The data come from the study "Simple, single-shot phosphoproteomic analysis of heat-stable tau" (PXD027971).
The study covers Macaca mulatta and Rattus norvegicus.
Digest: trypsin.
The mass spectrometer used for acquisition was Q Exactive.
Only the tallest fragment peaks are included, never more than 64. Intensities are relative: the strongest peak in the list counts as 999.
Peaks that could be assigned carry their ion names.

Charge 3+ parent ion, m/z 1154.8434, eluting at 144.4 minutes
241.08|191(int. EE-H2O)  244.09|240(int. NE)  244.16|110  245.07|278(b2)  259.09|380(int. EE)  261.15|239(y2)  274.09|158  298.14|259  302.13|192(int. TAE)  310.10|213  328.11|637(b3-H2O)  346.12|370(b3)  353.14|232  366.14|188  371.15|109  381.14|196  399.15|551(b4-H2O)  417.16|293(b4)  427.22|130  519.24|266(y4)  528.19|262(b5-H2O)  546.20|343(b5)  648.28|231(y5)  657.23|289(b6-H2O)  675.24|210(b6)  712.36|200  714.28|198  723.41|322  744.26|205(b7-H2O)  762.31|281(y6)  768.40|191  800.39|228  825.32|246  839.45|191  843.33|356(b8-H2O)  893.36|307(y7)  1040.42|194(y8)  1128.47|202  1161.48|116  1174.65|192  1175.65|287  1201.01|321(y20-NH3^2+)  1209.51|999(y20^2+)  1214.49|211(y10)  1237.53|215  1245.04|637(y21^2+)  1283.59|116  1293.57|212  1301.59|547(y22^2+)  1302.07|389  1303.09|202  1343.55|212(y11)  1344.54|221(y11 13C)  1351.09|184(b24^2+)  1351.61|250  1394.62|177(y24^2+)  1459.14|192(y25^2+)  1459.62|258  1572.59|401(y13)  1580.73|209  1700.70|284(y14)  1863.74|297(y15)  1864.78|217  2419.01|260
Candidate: EDTAEESVIAPSLEQYKNDESSFMNEEENK
Conf.: 99%
Not ruled out: -
Modifications: none; Molecular formula: C144H220N36O61S; Monoisotopic mass: 3461.4940 Da; Intensity explained: 64%; Bond coverage: 19 of 29; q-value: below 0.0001; Protein: Pro-MCH (EGK_04114, A0A8J8XXT0); Protein positions: 51-80; Measured neutral mass: 3461.508 Da